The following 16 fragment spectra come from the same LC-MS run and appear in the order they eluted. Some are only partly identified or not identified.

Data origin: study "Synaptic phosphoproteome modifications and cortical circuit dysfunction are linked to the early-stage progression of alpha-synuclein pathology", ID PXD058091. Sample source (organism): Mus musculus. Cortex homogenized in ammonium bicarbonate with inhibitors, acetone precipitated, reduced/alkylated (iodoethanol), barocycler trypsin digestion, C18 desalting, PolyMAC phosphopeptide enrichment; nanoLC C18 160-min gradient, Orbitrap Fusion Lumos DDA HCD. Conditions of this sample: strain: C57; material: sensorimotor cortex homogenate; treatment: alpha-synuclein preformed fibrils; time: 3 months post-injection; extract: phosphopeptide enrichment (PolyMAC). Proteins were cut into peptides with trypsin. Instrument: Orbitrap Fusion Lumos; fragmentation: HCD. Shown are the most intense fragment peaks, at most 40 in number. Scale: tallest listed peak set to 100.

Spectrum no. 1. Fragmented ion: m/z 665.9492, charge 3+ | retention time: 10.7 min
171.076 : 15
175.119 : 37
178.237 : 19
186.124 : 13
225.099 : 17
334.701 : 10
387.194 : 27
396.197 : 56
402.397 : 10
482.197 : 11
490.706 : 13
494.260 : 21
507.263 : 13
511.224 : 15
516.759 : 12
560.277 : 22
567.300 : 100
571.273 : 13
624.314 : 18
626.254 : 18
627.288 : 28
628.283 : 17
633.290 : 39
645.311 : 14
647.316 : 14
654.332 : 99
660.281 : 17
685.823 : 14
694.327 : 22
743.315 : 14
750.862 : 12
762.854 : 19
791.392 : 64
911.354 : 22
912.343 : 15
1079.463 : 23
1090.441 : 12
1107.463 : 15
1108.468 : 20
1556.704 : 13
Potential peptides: {"STANHDSES(+79.97)PVHSPSAHR": "75%", "STANHDS(+79.97)ESPVHSPSAHR": "15%"}
These differ only in where the modification sits.
Labelled peaks (first sequence): {"b2-H2O": 171.08, "y1": 175.12, "HS internal": 225.10, "y7-H2O^2": 387.19, "y7^2": 396.20, "y9^2": 494.26, "b5": 511.22, "y5": 567.30, "b6": 626.25, "precursor-H3PO4^3": 633.29, "y6": 654.33, "precursor-NH3^3": 660.28, "y13-H3PO4^2": 694.33, "y13^2": 743.32, "y14-H3PO4^2": 762.85, "y7": 791.39, "b17^2": 911.35, "b11-H3PO4": 1107.46}

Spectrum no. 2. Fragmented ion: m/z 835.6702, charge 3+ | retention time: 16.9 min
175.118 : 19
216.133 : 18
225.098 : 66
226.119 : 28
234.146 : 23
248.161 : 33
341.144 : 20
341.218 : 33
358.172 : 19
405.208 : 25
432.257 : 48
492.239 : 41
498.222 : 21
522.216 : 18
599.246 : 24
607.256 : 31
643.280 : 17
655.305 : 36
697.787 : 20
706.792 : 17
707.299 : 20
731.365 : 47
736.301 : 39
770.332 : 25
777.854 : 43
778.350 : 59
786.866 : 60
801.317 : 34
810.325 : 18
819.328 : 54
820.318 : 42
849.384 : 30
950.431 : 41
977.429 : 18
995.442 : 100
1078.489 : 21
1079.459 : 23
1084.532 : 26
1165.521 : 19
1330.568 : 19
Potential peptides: {"HSGFSTSDHSTANT(+79.97)PQDYSGNSK": "50%", "HSGFSTSDHST(+79.97)ANTPQDYSGNSK": "25%", "HSGFSTSDHS(+79.97)TANTPQDYSGNSK": "10%"}
These differ only in where the modification sits.
Labelled peaks (first sequence): {"y2-H2O": 216.13, "b2": 225.10, "PQ internal": 226.12, "y2": 234.15, "PQD internal": 341.14, "y4": 405.21, "y5": 492.24, "y9^2": 498.22, "b10^2": 522.22, "y6": 655.31, "b14-H3PO4^2": 706.79, "b14-H3PO4^2 M+1": 707.30, "y7": 770.33, "b8-H2O": 801.32, "b8": 819.33, "y9-H2O": 977.43, "y9": 995.44, "y10-H3PO4": 1078.49}

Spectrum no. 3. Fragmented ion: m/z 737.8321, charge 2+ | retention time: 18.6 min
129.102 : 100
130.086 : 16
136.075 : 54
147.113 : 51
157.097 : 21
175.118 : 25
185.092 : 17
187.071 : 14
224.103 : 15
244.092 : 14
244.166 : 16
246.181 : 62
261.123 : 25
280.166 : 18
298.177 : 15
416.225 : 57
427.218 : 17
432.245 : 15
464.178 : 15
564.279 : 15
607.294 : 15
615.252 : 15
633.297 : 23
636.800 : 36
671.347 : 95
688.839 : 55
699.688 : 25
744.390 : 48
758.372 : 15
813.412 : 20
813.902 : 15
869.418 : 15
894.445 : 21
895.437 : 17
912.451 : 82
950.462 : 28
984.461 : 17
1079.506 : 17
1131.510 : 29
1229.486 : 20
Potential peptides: {"SPLEHS(+79.97)PSQADVK": "99%"}
PTMs: phosphorylation on S6
Intensity explained: 52%
Backbone bonds with an ion: 8 of 12
Residues whose order the peaks leave open: S1-P2, P7-Q9, A10-D11
Labelled peaks: {"y1-H2O": 129.10, "y1-NH3": 130.09, "y1": 147.11, "a2": 157.10, "b2": 185.09, "AD internal": 187.07, "y2": 246.18, "b3-H2O": 280.17, "b3": 298.18, "b4": 427.22, "y4": 432.25, "b5": 564.28, "b11^2": 615.25, "b6-H3PO4": 633.30, "precursor-H3PO4^2": 688.84, "y7": 744.39, "y8-H3PO4": 813.41, "y9-H3PO4": 950.46, "y10-H3PO4": 1079.51, "b11-H3PO4": 1131.51, "b11": 1229.49}

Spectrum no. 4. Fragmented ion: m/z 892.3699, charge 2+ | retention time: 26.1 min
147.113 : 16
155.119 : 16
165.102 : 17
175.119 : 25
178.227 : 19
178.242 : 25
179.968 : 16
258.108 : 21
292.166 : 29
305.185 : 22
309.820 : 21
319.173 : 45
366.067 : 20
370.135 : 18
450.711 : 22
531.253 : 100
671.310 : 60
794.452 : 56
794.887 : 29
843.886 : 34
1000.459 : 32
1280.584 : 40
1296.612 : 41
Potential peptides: {"YKNS(+79.97)LETVGT(+79.97)PDSGR": "75%", "YKNSLET(+79.97)VGT(+79.97)PDSGR": "15%"}
These differ only in where the modification sits.
Labelled peaks (first sequence): {"y1": 175.12, "b2": 292.17, "y3": 319.17, "y5": 531.25, "y7-H3PO4": 671.31, "y10-H3PO4": 1000.46}

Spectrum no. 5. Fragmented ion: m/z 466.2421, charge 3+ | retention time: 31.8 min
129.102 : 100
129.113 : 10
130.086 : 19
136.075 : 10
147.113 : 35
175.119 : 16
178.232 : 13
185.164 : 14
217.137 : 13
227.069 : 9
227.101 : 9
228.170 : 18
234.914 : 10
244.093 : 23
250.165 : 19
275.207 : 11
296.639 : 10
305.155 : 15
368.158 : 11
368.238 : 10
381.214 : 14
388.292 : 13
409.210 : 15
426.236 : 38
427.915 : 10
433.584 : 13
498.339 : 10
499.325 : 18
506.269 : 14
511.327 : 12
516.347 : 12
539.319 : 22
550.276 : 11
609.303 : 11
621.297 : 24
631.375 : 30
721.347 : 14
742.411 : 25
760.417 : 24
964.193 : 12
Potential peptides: {"KVS(+79.97)EIEDQLKK": "99%"}
PTMs: phosphorylation on S3
Intensity explained: 60%
Backbone bonds with an ion: 7 of 10
Residues whose order the peaks leave open: K1-V2, S3-I5
Labelled peaks: {"y1-H2O": 129.10, "y1-NH3": 130.09, "y1": 147.11, "b2": 228.17, "DQ internal": 244.09, "y4-NH3^2": 250.17, "y2": 275.21, "y3": 388.29, "b4-H3PO4": 426.24, "precursor-H3PO4^3": 433.58, "y4-H2O": 498.34, "y4-NH3": 499.33, "y4": 516.35, "b5-H3PO4": 539.32, "y5": 631.38, "y6-H2O": 742.41, "y6": 760.42}

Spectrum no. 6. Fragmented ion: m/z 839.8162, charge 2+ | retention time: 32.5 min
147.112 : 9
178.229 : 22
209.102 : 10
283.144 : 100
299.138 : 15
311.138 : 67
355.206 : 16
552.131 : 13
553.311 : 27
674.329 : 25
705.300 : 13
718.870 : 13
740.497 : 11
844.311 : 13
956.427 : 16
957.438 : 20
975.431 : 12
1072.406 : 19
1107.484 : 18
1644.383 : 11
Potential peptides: {"FYYS(+79.97)SGSSS(+79.97)PTHAK": "20%", "FYYSS(+79.97)GSSS(+79.97)PTHAK": "15%", "FYYSSGS(+79.97)SS(+79.97)PTHAK": "15%", "FYYSSGSS(+79.97)S(+79.97)PTHAK": "10%", "other": "40%"}
These differ only in where the modification sits.
Labelled peaks (first sequence): {"y1": 147.11, "HA internal": 209.10, "a2": 283.14, "b2": 311.14, "y3": 355.21, "y5": 553.31}

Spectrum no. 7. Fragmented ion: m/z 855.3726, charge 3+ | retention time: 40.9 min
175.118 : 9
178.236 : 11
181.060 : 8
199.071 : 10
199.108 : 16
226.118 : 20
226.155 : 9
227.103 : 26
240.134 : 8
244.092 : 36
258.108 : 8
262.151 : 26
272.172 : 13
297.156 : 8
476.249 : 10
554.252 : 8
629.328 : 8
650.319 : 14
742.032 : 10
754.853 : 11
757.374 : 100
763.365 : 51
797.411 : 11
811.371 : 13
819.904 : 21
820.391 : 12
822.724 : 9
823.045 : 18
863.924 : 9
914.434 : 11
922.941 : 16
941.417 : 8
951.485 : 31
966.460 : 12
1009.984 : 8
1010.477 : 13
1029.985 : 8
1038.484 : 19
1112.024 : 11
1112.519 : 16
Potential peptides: {"DQFGSSHS(+79.97)LPEVQQHMREESR": "85%", "DQFGSS(+79.97)HSLPEVQQHMREESR": "10%"}
These differ only in where the modification sits.
PTMs: phosphorylation on S8
Intensity explained: 39%
Backbone bonds with an ion: 6 of 20
Residues whose order the peaks leave open: D1-Q2, F3-S8, P10-E11, V12-E19
Labelled peaks (first sequence): {"y1": 175.12, "b2": 244.09, "y2": 262.15, "HMRE internal": 554.25, "y10^2": 650.32, "y12-NH3^2": 754.85, "y12^2": 763.37, "y13^2": 819.90, "y15-H3PO4^2": 922.94, "b9-H3PO4": 941.42, "y16-H3PO4^2": 966.46, "y17-H3PO4^2": 1009.98, "y17-H3PO4^2 M+1": 1010.48, "y19-H3PO4^2": 1112.02, "y19-H3PO4^2 M+1": 1112.52}

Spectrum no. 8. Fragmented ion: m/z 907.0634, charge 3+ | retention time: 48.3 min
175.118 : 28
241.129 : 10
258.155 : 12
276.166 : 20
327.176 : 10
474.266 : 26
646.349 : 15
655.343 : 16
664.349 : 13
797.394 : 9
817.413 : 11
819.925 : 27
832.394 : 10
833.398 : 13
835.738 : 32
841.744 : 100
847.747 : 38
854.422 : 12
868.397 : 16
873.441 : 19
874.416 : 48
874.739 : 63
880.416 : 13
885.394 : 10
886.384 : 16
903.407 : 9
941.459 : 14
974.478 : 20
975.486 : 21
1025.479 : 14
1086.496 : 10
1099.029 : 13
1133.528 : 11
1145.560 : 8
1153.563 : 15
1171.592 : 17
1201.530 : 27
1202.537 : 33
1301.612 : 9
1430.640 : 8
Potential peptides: {"TRS(+79.97)WESSS(+79.97)PVDRPELEAASPTTR": "70%", "other": "30%"}
Labelled peaks: {"y1": 175.12, "b2-NH3": 241.13, "b2": 258.16, "y2": 276.17, "b3-H3PO4": 327.18, "y4": 474.27, "y12-H2O^2": 655.34, "y12^2": 664.35, "y15^2": 819.93, "y18-H3PO4^2": 941.46, "y20-H3PO4^2": 1099.03, "y11": 1171.59}

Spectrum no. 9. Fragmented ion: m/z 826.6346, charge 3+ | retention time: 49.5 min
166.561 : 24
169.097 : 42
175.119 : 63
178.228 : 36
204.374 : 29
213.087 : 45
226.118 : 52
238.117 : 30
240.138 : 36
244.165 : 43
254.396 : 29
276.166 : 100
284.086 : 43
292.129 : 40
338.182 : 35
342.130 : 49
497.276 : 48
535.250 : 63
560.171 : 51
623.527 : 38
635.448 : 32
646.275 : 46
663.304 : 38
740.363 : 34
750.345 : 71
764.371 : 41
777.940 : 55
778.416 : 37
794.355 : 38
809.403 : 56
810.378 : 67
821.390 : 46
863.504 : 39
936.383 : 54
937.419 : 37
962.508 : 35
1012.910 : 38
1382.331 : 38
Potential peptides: {"(-17.03)-QS(+79.97)PDEFC(+57.02)HSDFEDASQGSDTR": "65%", "(-17.03)-QSPDEFC(+57.02)HS(+79.97)DFEDASQGSDTR": "25%"}
These differ only in where the modification sits.
Labelled peaks (first sequence): {"y1": 175.12, "y2": 276.17, "PDE internal": 342.13, "y5": 535.25, "y6-NH3": 646.28, "y6": 663.30, "y7": 750.35, "y8": 821.39, "y9": 936.38}

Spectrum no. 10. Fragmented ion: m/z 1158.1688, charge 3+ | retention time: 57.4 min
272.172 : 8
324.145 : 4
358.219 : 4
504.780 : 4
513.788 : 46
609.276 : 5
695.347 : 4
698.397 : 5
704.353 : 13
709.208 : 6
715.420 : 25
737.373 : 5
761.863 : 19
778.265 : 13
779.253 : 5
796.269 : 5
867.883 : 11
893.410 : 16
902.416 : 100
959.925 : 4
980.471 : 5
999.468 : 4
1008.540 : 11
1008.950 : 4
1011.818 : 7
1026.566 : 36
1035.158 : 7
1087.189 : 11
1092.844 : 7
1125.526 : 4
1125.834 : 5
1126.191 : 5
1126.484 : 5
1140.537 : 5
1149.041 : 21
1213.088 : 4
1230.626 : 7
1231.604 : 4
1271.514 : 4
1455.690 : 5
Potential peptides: {"SSS(+79.97)PTSHWKPLAPDPS(+79.97)DDEHDPVDSISRPR": "40%", "S(+79.97)SSPTSHWKPLAPDPS(+79.97)DDEHDPVDSISRPR": "15%", "SS(+79.97)SPTSHWKPLAPDPS(+79.97)DDEHDPVDSISRPR": "10%", "SSSPTS(+79.97)HWKPLAPDPS(+79.97)DDEHDPVDSISRPR": "10%", "other": "25%"}
These differ only in where the modification sits.
Labelled peaks (first sequence): {"y2": 272.17, "HW internal": 324.15, "y9-H2O^2": 504.78, "y9^2": 513.79, "PTSHW internal": 609.28, "y12-H2O^2": 695.35, "y6-NH3": 698.40, "y12^2": 704.35, "y6": 715.42, "PTSHWK internal": 737.37, "y13^2": 761.86, "y16-H3PO4^2": 902.42, "y17-H3PO4^2": 959.93, "y9": 1026.57, "y21-H3PO4^2": 1149.04, "y22-H3PO4^2": 1213.09}

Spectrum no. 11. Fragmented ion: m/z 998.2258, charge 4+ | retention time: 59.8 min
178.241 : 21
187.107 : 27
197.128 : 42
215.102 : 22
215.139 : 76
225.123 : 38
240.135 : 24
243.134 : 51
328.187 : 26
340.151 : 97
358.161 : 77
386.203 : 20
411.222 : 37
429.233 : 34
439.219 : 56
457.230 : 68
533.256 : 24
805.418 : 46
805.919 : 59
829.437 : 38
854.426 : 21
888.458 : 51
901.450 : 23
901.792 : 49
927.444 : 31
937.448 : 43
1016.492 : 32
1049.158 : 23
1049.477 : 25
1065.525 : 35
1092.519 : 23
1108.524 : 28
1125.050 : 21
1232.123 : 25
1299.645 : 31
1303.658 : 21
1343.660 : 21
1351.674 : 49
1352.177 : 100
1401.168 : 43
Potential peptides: {"EIDVLEFGESAPAASKENSAAPS(+79.97)PGRPQSASPAKEEQK": "90%"}
PTMs: phosphorylation on S23
Intensity explained: 69%
Backbone bonds with an ion: 8 of 37
Residues whose order the peaks leave open: E1-I2, L5-A21, P22-S23, P24-R26, P27-S31, P32-K34, E35-K38
Labelled peaks: {"DV-CO internal": 187.11, "DV internal": 215.10, "a2": 215.14, "b2-H2O": 225.12, "APA internal": 240.14, "b2": 243.13, "IDV internal": 328.19, "b3-H2O": 340.15, "b3": 358.16, "y3-H2O": 386.20, "a4": 429.23, "b4-H2O": 439.22, "b4": 457.23, "y4": 533.26, "y15^2": 805.42, "y15^2 M+1": 805.92, "y7": 829.44, "y17-H3PO4^2": 888.46, "y17^2": 937.45, "y24-H3PO4^2": 1232.12, "y12": 1299.65, "y27-H3PO4^2": 1351.67, "y27-H3PO4^2 M+1": 1352.18}

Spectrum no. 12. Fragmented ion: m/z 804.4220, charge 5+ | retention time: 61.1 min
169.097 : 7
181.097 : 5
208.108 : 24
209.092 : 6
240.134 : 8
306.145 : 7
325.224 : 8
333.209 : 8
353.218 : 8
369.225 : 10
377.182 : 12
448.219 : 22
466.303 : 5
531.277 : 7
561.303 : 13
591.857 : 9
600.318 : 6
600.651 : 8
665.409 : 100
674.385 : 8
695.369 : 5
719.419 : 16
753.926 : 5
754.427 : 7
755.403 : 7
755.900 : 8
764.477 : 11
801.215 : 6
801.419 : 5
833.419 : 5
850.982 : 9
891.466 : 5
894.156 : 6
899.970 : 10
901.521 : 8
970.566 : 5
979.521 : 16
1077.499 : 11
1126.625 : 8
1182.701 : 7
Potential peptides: {"QPPAALIKPASS(+79.97)PPSQSASPVKPPS(+79.97)PGTPALHVPAKPPR": "25%", "QPPAALIKPASSPPSQSAS(+79.97)PVKPPS(+79.97)PGTPALHVPAKPPR": "20%", "QPPAALIKPAS(+79.97)SPPSQSASPVKPPS(+79.97)PGTPALHVPAKPPR": "5%", "other": "50%"}
These differ only in where the modification sits.
Labelled peaks (first sequence): {"PA internal": 169.10, "b2-H2O": 208.11, "b2-NH3": 209.09, "PAA internal": 240.13, "b3-NH3": 306.15, "PVK internal": 325.22, "y6^2": 333.21, "PAAL internal": 353.22, "y3": 369.23, "b4-NH3": 377.18, "b5-NH3": 448.22, "PAALI internal": 466.30, "b6-NH3": 561.30, "y11^2": 591.86, "y17^3": 600.32, "y17^3 M+1": 600.65, "y6": 665.41, "b7-NH3": 674.39, "y14^2": 719.42, "y15-H3PO4^2": 753.93, "y15-H3PO4^2 M+1": 754.43, "y7": 764.48, "y17-H3PO4^2": 850.98, "y17-NH3^2": 891.47, "y17^2": 899.97, "b10-NH3": 970.57, "y11": 1182.70}

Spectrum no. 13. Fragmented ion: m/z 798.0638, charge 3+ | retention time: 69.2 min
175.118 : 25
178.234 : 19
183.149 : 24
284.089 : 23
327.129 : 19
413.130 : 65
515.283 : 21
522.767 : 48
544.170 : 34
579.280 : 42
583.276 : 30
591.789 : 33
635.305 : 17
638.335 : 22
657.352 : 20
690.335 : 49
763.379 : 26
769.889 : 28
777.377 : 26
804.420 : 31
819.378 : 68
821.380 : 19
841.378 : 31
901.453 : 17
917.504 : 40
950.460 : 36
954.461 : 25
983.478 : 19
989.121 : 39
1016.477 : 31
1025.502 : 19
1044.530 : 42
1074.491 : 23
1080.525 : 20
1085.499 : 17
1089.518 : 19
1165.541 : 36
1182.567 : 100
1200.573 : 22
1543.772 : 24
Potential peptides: {"KVAEQTFIKDDYLETLSS(+79.97)PK": "45%", "KVAEQTFIKDDYLETLS(+79.97)SPK": "20%", "KVAEQTFIKDDYLET(+79.97)LSSPK": "15%", "KVAEQTFIKDDY(+79.97)LETLSSPK": "10%"}
These differ only in where the modification sits.
Labelled peaks (first sequence): {"b11^2": 638.34, "b6": 657.35, "b7": 804.42, "y7": 841.38, "b8": 917.50, "y8": 954.46, "y18-NH3^2": 1074.49}

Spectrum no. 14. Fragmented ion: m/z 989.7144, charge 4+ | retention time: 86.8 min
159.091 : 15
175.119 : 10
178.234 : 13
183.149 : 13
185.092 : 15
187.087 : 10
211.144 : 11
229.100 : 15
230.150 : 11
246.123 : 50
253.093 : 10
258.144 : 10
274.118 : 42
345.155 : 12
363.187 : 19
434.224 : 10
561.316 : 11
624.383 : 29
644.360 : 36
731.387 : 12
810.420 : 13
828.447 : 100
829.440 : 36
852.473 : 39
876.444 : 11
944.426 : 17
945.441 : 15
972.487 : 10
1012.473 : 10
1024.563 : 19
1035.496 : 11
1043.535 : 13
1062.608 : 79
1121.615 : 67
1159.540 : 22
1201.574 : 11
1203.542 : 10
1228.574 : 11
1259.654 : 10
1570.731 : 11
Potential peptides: {"SWASLFHDSKPSASSPMAYVETKC(+57.02)S(+79.97)PPVPSPLASEK": "40%", "SWASLFHDSKPSASS(+79.97)PMAYVETKC(+57.02)SPPVPSPLASEK": "30%", "SWASLFHDSKPSAS(+79.97)SPMAYVETKC(+57.02)SPPVPSPLASEK": "10%", "SWASLFHDSKPS(+79.97)ASSPMAYVETKC(+57.02)SPPVPSPLASEK": "5%", "other": "15%"}
These differ only in where the modification sits.
Labelled peaks (first sequence): {"imm W": 159.09, "PL-CO internal": 183.15, "PS internal": 185.09, "PL internal": 211.14, "PM internal": 229.10, "TK internal": 230.15, "a2": 246.12, "HD internal": 253.09, "y2-H2O": 258.14, "b2": 274.12, "b3": 345.16, "y3": 363.19, "y4": 434.22, "y11^2": 561.32, "y6": 644.36, "y7": 731.39, "y8": 828.45, "b8": 944.43, "y10": 1024.56, "y11": 1121.62, "b10": 1159.54, "b15-H2O": 1570.73}

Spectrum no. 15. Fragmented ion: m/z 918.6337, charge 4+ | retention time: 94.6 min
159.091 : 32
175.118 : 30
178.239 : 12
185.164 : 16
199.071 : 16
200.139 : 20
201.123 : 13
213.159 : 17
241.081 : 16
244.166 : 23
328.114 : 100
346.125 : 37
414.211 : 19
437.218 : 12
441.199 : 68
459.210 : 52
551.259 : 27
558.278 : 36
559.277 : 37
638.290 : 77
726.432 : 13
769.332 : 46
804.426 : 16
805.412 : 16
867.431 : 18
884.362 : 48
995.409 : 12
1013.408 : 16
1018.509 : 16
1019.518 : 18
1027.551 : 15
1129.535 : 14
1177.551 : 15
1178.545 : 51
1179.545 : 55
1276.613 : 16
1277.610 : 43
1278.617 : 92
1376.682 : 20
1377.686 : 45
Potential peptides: {"AKLNWLSVDFNNWKDWEDDS(+79.97)DEDMSNFDR": "65%", "AKLNWLS(+79.97)VDFNNWKDWEDDSDEDMSNFDR": "25%"}
These differ only in where the modification sits.
Labelled peaks (first sequence): {"imm W": 159.09, "y1": 175.12, "b2": 200.14, "LNW internal": 414.21, "y3": 437.22, "y4": 551.26, "y5": 638.29, "b6": 726.43, "y6": 769.33, "y7": 884.36, "y8": 1013.41, "b9": 1027.55}

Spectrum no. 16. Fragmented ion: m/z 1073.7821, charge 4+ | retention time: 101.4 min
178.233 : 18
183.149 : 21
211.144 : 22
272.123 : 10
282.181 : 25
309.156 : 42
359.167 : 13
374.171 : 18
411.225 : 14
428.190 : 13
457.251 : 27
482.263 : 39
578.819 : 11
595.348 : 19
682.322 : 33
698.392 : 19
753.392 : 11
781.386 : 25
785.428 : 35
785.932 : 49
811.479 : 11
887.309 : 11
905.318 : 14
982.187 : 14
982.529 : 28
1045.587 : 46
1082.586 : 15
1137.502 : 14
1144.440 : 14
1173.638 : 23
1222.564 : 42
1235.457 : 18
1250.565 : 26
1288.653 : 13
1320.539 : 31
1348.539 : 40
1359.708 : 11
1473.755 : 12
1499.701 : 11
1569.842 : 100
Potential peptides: {"RSDS(+79.97)MTFLGC(+57.02)IPPNPFEVPLAEAIPLADQPHLLQPNAR": "75%", "RS(+79.97)DSMTFLGC(+57.02)IPPNPFEVPLAEAIPLADQPHLLQPNAR": "10%", "RSDSMT(+79.97)FLGC(+57.02)IPPNPFEVPLAEAIPLADQPHLLQPNAR": "5%"}
These differ only in where the modification sits.
Labelled peaks (first sequence): {"IP-CO internal": 183.15, "IP internal": 211.14, "AEA internal": 272.12, "PLA internal": 282.18, "PPN internal": 309.16, "b3": 359.17, "PFE internal": 374.17, "PLAE internal": 411.23, "b4-H3PO4": 428.19, "y4": 457.25, "y10-NH3^2": 578.82, "y6": 698.39, "y14^2": 785.43, "y14^2 M+1": 785.93, "y7": 811.48, "b7-H2O": 887.31, "b7": 905.32, "y27^3": 982.19, "y27^3 M+1": 982.53, "y9": 1045.59, "y20^2": 1082.59, "y10": 1173.64, "b10": 1235.46, "b11-H3PO4": 1250.57, "y11": 1288.65, "a11": 1320.54, "b11": 1348.54, "y12": 1359.71, "y14": 1569.84}